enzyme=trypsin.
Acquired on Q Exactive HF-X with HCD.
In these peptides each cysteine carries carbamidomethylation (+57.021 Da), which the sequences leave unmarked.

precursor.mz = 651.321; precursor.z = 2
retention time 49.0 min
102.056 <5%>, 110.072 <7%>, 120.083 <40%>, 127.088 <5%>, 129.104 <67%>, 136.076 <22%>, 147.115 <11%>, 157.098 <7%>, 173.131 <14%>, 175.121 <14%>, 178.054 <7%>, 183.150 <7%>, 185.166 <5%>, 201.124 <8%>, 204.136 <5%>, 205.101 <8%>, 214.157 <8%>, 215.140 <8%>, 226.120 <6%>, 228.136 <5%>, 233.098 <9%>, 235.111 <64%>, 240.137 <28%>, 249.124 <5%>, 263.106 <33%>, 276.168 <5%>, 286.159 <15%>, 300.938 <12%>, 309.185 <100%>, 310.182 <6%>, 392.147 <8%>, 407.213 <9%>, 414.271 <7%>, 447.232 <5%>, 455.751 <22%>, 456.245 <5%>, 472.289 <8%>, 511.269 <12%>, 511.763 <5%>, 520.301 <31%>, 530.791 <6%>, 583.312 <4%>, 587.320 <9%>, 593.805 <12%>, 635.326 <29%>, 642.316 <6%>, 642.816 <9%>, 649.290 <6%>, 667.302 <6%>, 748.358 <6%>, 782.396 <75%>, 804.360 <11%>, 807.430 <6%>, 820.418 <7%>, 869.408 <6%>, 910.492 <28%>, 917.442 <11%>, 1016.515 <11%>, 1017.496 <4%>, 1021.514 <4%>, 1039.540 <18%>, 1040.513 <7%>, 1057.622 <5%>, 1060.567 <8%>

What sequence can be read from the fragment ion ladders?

Precursor m/z 651.321 at 2+ works out to 1300.627 Da neutral mass.

The y ladder begins at 19.018 (water plus a proton) and is read from the C-terminus:
y1 175.121: +156.103 = R
y2 276.168: +101.047 = T
y3 407.213: +131.045 = M
y4 520.301: +113.088 = L/I
y5 635.326: +115.025 = D
y6 782.396: +147.070 = F
y7 910.492: +128.096 = K
y8 1039.540: +129.048 = E
Last y ion to whole peptide (MH+): 262.09 = a gap that fits D + F, or M + M (order open)

From the N-terminus, the b series, with one proton (1.007) as its origin:
b2 263.106: +262.099 = a gap that fits D + F, or M + M (order open)
b3 392.147: +129.041 = E

Reading, N- to C-terminus: (262.099 Da)EKFDLMTR (unresolved stretches are given as masses). Read L as L or I.

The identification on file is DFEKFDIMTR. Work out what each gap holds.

- DF: calculated 262.095, observed 262.099
Peptide mass: 1300.612 Da (calculated).

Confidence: secure, 99%
Matched peaks:
782.396 → y(6)
235.111 → a(2)
120.083 → imm(F)
263.106 → b(2)
520.301 → y(4)
635.326 → y(5)
910.492 → y(7)
455.751 → y(7)++
1039.540 → y(8)
175.121 → y(1)
593.805 → y(9)++
511.269 → y(8)-H2O++
233.098 → int(MT)
407.213 → y(3)
642.816 → prec-NH3++
205.101 → int(MT-CO)
392.147 → b(3)
642.316 → prec-H2O++
102.056 → imm(E)
447.232 → y(7)-NH3++
276.168 → y(2)
511.763 → y(8)-NH3++
1021.514 → y(8)-H2O